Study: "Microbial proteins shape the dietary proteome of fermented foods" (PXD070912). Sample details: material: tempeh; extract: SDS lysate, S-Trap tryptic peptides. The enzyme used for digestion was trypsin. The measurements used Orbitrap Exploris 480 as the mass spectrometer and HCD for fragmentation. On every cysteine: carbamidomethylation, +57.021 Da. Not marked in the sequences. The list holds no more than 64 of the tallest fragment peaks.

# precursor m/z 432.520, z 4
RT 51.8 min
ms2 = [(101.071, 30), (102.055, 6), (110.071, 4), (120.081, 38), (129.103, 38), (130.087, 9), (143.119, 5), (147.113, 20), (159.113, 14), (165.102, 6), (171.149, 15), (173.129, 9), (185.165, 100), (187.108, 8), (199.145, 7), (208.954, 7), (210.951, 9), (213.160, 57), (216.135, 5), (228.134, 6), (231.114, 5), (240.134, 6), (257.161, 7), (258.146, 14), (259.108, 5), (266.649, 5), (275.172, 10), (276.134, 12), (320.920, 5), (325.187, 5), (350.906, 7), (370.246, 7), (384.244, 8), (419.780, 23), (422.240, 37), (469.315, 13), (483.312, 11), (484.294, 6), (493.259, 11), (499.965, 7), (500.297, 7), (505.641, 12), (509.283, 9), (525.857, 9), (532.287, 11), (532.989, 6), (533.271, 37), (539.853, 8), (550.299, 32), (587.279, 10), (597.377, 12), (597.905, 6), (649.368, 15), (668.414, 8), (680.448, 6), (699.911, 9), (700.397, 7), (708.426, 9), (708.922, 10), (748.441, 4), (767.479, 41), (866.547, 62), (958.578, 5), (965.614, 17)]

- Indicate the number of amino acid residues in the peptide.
  15 residues in total.

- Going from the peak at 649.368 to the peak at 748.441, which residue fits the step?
  A difference of 99.073 is observed; it matches valine (V), residue mass 99.068.

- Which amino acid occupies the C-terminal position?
  Lysine, K.

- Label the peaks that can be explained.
  101.071 Imm-Q
120.081 Imm-F
129.103 y1-H2O
130.087 y1-NH3
147.113 y1
159.113 int(VS-CO)
171.149 int(VV-CO)
185.165 a2
187.108 int(VS)
199.145 int(VV)
213.160 b2
216.135 int(SK)
228.134 int(VQ)
257.161 y2-H2O
258.146 y2-NH3
275.172 y2
276.134 int(QF)
325.187 y5++
422.240 y3
505.641 y13+++
532.287 y4-H2O
533.271 y4-NH3
539.853 b10++
550.299 y4
649.368 y5
699.911 y12-NH3++
708.426 y12++
708.922 y12++ iso1
748.441 y6
866.547 b8
958.578 y8

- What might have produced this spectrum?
    LVVSKNKPLVVQFQK, probability 0.99

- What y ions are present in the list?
  y1, y2, y3, y4, y5, y6, y8, y12 and y13.

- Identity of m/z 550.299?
  Assignment for m/z 550.299: y4, i.e. the last 4 residues (QFQK), charge 1+.

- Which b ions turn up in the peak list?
  b2, b8 and b10.

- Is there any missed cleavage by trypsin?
  1, after K5.